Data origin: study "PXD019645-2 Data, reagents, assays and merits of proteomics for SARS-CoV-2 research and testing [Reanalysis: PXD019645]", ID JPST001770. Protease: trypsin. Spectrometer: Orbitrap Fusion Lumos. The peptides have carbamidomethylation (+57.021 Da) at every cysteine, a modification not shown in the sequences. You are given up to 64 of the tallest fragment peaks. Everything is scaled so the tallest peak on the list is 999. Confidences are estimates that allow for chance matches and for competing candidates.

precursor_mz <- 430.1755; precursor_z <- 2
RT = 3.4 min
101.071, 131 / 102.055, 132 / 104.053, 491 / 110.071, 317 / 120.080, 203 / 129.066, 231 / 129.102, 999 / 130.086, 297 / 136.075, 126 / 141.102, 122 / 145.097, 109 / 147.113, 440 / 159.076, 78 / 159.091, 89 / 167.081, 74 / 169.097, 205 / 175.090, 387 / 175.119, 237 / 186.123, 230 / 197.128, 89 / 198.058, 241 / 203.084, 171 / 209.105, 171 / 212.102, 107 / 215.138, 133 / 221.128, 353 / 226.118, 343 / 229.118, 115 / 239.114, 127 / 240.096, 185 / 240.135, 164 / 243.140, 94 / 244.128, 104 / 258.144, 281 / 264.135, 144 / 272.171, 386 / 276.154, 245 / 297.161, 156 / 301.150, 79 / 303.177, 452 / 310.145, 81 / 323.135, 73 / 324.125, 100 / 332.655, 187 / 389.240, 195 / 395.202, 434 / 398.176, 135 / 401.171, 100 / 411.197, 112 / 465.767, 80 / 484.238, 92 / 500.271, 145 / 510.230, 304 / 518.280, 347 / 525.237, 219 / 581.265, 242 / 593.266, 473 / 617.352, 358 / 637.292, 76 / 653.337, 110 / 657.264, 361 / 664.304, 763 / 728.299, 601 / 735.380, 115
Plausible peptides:
#1 MAM[+15.9949]DGYR | secure
Modified residues: oxidation on M3 | Elemental formula: C34H54N10O12S2 | Intensity explained: 30% | Backbone bonds with an ion: 5 of 6 | Observed mass: 858.336 Da
Peak identities: 664.304 is y6-CH4SO, 728.299 is y6, 104.053 is imm. M, 593.266 is y5-CH4SO, 395.202 is y3, 175.090 is a2, 657.264 is y5, 510.230 is y4, 175.119 is y1, 203.084 is b2, 398.176 is parent-CH4SO(2+), 136.075 is imm. Y